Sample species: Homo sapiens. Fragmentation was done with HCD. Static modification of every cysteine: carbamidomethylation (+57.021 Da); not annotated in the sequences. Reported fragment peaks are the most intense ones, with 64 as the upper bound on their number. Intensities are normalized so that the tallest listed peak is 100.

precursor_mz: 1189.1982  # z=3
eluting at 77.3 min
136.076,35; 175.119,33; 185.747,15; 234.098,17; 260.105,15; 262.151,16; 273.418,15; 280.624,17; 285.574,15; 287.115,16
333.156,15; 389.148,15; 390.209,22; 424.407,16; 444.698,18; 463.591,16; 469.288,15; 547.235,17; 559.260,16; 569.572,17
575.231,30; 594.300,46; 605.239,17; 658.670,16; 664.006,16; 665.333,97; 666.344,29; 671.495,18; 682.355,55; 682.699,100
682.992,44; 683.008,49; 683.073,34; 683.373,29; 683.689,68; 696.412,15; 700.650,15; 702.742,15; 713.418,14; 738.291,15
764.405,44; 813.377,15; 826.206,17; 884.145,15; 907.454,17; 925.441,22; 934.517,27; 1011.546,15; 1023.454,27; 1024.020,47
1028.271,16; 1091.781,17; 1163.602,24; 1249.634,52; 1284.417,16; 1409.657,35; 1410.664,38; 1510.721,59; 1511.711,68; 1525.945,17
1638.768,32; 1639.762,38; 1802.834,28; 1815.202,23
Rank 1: CWWEEINRAGM(ox)EWYQTCSNNGLVAGFQSR, 0.90
PTMs: oxidation on M11
Elemental formula: C154H221N45O48S3
Calculated monoisotopic mass: 3564.5398 Da
Precursor mass error: +9.2 ppm
Matched intensity: 33%
Cleavages seen: 11 of 28
Source protein: Dermatopontin (DPT, Q07507)
Residues: 90-118
Neutral mass: 3564.573 Da
Residues whose order the peaks leave open: C1-Y14, S18-N20, G21-L22, G25-F26
Fragment ions:
665.333: y6+
1510.721: y14+
1249.634: y12+
594.300: y5+
764.405: y7+
1410.664: y13+ M+1
1639.762: y15+ M+1
136.076: immonium Y
1409.657: y13+
175.119: y1+
1638.768: y15+
934.517: y9+
390.209: y3+
262.151: y2+
333.156: int. GFQ